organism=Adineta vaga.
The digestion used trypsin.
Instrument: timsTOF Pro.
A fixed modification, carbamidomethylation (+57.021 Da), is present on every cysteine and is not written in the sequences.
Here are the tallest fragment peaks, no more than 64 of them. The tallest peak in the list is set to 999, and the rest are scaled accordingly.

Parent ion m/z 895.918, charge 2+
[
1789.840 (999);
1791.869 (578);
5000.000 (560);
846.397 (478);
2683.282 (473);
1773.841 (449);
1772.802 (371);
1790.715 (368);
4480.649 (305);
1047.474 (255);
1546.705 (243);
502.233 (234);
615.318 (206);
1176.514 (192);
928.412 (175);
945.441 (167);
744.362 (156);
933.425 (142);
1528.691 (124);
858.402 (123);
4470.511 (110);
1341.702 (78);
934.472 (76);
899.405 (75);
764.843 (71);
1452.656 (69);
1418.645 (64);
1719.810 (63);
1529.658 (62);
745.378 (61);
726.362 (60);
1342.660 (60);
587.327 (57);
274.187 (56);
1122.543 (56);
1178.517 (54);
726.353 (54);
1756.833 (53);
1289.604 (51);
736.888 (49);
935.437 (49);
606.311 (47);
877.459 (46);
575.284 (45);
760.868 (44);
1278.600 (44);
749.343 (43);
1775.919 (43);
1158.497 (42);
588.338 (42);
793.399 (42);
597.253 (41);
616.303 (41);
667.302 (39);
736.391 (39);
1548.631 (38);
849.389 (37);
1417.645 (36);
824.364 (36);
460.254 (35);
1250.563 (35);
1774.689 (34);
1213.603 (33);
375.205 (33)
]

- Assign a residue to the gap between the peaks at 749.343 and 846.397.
  Observed 97.054, residue mass 97.053, matched to proline (P).

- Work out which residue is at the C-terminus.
  Arginine, symbol R.

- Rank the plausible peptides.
  MLQELENSPSSDADVR
Probability: 99%
Lower-ranked matches: -

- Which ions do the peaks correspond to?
  y2 (274.187); y4 (460.254); b4 (502.233); y5 (575.284); a5 (587.327); b5 (615.318); b6-H2O (726.353); b6 (744.362); y7 (749.343); y14-H2O(2+) (764.843); y8 (846.397); b7 (858.402); b8-NH3 (928.412); y9 (933.425); b8 (945.441); y10 (1047.474); y11-H2O (1158.497); y11 (1176.514); y12 (1289.604); y13 (1418.645); y14-H2O (1528.691); y14-NH3 (1529.658); y14 (1546.705)

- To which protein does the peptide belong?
  CID domain-containing protein (EDS130_LOCUS2428, A0A814BGH5, Adineta ricciae), residues 200 to 215 (not unique: other genes encoding it, 5).

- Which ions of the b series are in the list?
  b4, b5, b6, b7 and b8.

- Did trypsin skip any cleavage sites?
  None.

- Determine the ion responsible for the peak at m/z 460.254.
  The peak at m/z 460.254 comes from y4, that is, the last 4 residues (ADVR), charge 1+.